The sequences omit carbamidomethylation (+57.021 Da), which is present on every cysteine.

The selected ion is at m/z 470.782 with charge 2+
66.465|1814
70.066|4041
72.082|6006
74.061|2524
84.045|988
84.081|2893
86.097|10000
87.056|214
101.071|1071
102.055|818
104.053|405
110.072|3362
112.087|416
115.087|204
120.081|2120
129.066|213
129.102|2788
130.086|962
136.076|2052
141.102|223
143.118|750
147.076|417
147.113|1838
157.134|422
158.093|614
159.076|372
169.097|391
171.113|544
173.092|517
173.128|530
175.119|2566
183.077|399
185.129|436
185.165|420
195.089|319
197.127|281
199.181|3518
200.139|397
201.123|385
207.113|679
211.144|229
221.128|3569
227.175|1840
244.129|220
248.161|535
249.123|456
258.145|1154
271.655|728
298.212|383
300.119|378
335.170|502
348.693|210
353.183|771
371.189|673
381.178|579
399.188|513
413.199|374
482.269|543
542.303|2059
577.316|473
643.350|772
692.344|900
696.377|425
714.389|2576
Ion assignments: y1 at 175.119; y5 at 542.303; y5++ at 271.655; y6 at 643.350; y7 at 714.389; b2 at 227.175; b3 at 298.212; y1-NH3 at 158.093; y7-H2O at 696.377; y7-H2O++ at 348.693; a2 at 199.181; Imm-P at 70.066; Imm-T at 74.061; Imm-Q-NH3 at 84.045; Imm-L/I at 86.097; Imm-Q at 101.071; Imm-R-NH3 at 112.087
What it could be:
1. LLATPAAQR (confident, 99%)
Mods: none
Theoretical neutral mass: 939.5502 Da
Share of listed intensity explained: 44%
Bond coverage: 4 of 8
Protein match: Uncharacterized protein (MXAN_5488, Q1D142)
Organism: Myxococcus xanthus
Precursor neutral mass: 939.549 Da
Residues the ladder does not order: P5-Q8

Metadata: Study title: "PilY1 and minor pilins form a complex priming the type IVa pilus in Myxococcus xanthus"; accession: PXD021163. Biological source: Myxococcus xanthus DK 1622. Sample conditions: strain: DK1622 derivative. Digested with trypsin. The instrument used was Q Exactive.